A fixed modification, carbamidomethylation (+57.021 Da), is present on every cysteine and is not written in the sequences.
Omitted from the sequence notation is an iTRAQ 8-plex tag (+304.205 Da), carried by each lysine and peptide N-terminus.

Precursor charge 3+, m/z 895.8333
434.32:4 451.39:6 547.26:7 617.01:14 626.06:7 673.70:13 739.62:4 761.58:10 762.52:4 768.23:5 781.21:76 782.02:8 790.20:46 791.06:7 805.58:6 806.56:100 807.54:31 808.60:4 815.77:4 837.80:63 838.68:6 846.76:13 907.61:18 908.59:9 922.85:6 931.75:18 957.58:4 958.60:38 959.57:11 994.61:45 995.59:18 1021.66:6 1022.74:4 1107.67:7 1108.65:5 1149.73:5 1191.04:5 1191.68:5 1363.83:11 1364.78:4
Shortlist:
1. EITLLM[+15.9949]QTLNTLSTPEEK (confidence 99%)
Modified residues: oxidation on M6
Theoretical neutral mass: 2684.4768 Da
Precursor mass error: +0.5 ppm
Intensity explained: 80%
Bonds covered: 11 of 17
Annotated peaks: 451.39 = y1, 547.26 = b2, 673.70 = b9-H2O++, 739.62 = b10++, 761.58 = b4, 762.52 = b4 isotope, 781.21 = b11-H2O++, 790.20 = b11++, 806.56 = y4, 807.54 = y4 isotope, 837.80 = b12-H2O++, 846.76 = b12++, 907.61 = y5, 908.59 = y5 isotope, 931.75 = b14-H2O++, 994.61 = y6, 995.59 = y6 isotope, 1021.66 = b6, 1022.74 = b6 isotope, 1107.67 = y7, 1108.65 = y7 isotope, 1149.73 = b7, 1191.68 = y8-NH3, 1363.83 = b9, 1364.78 = b9 isotope

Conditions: Taxon: Rattus rattus. The sample: material: INS-1E insulinoma cells; strain: INS-1E. Enzymatic digestion was performed using trypsin. Instrument: LTQ Orbitrap Velos; fragmentation: CID. The fragment scans are low resolution (about ±0.5 m/z).